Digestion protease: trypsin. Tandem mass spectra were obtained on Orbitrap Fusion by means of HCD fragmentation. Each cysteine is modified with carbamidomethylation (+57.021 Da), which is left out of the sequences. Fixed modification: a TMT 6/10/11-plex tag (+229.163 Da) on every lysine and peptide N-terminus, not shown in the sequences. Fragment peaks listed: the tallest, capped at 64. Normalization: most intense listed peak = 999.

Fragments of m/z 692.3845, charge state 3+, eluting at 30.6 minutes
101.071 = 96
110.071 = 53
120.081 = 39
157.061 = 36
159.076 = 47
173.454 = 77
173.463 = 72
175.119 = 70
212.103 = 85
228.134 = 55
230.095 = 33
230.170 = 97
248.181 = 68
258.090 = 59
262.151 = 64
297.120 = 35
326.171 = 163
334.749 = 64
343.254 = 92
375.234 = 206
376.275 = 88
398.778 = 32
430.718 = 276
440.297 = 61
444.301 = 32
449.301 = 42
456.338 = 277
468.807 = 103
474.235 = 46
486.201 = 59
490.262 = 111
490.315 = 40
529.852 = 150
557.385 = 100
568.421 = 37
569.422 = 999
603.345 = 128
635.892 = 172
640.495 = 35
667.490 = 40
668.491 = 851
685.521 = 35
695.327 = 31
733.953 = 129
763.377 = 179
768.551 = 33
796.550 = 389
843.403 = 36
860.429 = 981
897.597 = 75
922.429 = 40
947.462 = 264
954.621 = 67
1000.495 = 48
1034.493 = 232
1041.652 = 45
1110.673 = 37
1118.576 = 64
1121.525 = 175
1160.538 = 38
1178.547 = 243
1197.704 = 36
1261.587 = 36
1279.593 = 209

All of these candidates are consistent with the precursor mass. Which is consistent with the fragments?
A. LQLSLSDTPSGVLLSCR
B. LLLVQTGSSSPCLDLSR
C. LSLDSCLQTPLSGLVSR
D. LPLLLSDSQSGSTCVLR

B = LLLVQTGSSSPCLDLSR.

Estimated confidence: 0.99
Annotated peaks: 569.422 [b3]; 860.429 [y7]; 668.491 [b4]; 796.550 [b5]; 456.338 [b2]; 430.718 [y7++]; 947.462 [y8]; 1178.547 [y11]; 1034.493 [y9]; 1279.593 [y12]; 375.234 [y3]; 763.377 [y6]; 1121.525 [y10]; 603.345 [y5]; 490.262 [y4]; 230.170 [whole tag]; 101.071 [imm Q]; 343.254 [b1]; 897.597 [b6]; 175.119 [y1]; 954.621 [b7]; 262.151 [y2]; 486.201 [int. PCLD]; 258.090 [int. PC]; 228.134 [int. VQ]; 159.076 [int. TG]; 474.235 [y8++]; 1041.652 [b8]; 1160.538 [y11-H2O]; 1110.673 [b9-H2O]; 1261.587 [y12-H2O]; 1197.704 [b10-H2O]; 843.403 [y7-NH3]; 640.495 [a4]; 230.095 [int. PC-CO]; 768.551 [a5]; 695.327 [y13-H2O++]